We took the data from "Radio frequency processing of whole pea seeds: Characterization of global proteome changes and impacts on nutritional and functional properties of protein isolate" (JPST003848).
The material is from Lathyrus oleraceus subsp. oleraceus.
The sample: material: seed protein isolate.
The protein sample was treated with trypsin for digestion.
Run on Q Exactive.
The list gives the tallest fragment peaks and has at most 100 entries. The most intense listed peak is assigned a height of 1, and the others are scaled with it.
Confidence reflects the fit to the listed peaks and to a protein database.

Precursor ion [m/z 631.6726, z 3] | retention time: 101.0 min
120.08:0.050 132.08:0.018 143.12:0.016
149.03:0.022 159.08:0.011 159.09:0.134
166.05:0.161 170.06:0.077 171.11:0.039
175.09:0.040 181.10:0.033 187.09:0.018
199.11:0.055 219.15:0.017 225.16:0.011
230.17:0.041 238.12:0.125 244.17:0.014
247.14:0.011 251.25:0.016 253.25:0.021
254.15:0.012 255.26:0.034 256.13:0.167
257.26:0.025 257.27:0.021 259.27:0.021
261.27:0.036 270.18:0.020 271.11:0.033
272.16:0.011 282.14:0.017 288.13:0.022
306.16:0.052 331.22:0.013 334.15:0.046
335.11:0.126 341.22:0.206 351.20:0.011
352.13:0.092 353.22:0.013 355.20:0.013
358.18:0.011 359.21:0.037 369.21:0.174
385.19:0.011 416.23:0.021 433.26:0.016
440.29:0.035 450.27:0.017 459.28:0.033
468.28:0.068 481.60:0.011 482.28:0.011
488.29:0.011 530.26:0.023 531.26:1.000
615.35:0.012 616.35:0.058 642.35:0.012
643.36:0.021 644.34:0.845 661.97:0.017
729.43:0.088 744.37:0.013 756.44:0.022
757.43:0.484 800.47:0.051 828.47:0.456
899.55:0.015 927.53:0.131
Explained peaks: [(166.05, "y1 +M(+15.99)"), (352.13, "y2 +W"), (359.21, "b1 +(+229.16)-E"), (416.23, "b2 +G"), (531.26, "b3 +D"), (644.34, "b4 +I"), (757.43, "b5 +I"), (828.47, "b6 +A"), (927.53, "b7 +V"), (288.13, "y2-CH4SO"), (331.22, "a1"), (616.35, "a4"), (729.43, "a5"), (800.47, "a6"), (899.55, "a7"), (143.12, "int AV-CO"), (159.08, "int TG"), (171.11, "int AV"), (181.10, "int PT-H2O"), (199.11, "int PT"), (219.15, "int VF-CO"), (238.12, "int PTG-H2O"), (247.14, "int VF"), (254.15, "int TGI-H2O"), (256.13, "int PTG"), (270.18, "int GIV"), (272.16, "int TGI"), (306.16, "int FW-CO"), (334.15, "int FW"), (355.20, "int VPTG"), (369.21, "int AVPT"), (468.28, "int PTGIV"), (615.35, "int PTGIVF"), (120.08, "Imm-F"), (159.09, "Imm-W"), (230.17, "intact tag")]
Assignment: (+229.16)-EGDIIAVPTGIVFWM(+15.99) - 90%; alternatively (+229.16)-EGDIIAVPTGIVFW(+15.99)M - 10%
Molecular formula: C86[13C]4H138N17[15N]O24S | Calculated mass: 1891.9957 Da | Mass error: +0.2 ppm | Explained intensity: 81% | Observed mass: 1891.996 Da | Termini: one end was not made by the enzyme | Residues the ladder does not order: P8-F13